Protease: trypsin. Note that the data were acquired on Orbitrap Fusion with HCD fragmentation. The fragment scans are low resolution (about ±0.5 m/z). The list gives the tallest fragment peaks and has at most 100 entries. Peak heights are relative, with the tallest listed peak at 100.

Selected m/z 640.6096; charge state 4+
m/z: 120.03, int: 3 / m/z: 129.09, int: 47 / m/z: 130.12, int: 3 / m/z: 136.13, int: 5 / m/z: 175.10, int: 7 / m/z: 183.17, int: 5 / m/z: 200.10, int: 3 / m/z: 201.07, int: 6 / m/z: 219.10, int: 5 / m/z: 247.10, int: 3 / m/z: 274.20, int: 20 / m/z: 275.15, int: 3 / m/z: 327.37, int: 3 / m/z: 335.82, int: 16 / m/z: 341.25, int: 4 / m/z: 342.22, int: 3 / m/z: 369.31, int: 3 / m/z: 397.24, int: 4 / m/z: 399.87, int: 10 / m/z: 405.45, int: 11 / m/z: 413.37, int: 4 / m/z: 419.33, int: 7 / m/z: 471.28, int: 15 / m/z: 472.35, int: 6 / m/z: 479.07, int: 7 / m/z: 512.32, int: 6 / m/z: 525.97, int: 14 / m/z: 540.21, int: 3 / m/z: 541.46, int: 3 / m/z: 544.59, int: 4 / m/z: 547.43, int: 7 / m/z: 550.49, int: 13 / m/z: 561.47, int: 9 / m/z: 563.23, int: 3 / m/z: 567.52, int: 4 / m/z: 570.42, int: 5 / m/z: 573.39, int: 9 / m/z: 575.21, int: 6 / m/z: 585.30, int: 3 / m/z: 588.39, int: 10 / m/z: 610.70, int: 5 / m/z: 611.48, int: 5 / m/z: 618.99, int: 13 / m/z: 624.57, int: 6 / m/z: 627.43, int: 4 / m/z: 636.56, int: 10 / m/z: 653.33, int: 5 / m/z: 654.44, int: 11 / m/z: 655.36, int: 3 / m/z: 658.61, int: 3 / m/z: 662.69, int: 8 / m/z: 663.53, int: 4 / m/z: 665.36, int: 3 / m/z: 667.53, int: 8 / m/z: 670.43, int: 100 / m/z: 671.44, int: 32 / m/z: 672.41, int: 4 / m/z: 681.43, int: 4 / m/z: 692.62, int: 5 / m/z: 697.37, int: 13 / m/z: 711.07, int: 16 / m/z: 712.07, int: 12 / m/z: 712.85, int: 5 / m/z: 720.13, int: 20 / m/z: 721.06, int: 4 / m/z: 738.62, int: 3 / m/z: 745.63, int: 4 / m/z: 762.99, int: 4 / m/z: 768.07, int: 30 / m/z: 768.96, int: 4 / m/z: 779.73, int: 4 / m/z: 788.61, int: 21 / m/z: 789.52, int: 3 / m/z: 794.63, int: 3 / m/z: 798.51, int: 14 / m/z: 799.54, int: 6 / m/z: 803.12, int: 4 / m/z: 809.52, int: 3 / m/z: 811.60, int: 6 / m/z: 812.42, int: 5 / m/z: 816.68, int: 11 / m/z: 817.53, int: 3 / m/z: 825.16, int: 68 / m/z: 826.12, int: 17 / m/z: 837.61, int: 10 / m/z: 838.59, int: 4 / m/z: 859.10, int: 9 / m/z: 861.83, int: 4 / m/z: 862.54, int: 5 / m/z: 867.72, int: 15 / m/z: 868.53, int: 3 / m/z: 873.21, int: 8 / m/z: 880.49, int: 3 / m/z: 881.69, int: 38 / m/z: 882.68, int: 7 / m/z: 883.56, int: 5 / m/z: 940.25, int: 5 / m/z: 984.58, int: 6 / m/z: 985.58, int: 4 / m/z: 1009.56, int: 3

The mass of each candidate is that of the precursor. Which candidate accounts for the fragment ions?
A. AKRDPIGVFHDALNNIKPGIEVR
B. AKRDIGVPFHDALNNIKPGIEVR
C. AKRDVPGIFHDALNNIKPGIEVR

Best fit: A
Matches among the b and y ions: 40 for A, 34 for B and 34 for C.

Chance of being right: 0.99
Peaks accounted for: 120.03 -> immonium F; 175.10 -> y(1); 183.17 -> b(2)-NH3; 200.10 -> b(2); 274.20 -> y(2); 335.82 -> y(6)^2; 399.87 -> y(7)^2; 471.28 -> b(4); 472.35 -> b(4) iso1; 525.97 -> y(14)^3; 561.47 -> b(10)^2; 573.39 -> y(5); 588.39 -> b(16)^3; 618.99 -> b(11)^2; 654.44 -> b(12)^2; 670.43 -> y(6); 671.44 -> y(6) iso1; 681.43 -> b(6); 697.37 -> y(19)^3; 711.07 -> b(13)^2 or y(13)-H2O^2; 720.13 -> y(13)^2; 768.07 -> b(14)^2; 788.61 -> y(14)^2; 798.51 -> y(7); 799.54 -> y(7) iso1; 825.16 -> b(15)^2; 837.61 -> b(8); 838.59 -> b(8) iso1; 881.69 -> b(16)^2; 984.58 -> b(9); 985.58 -> b(9) iso1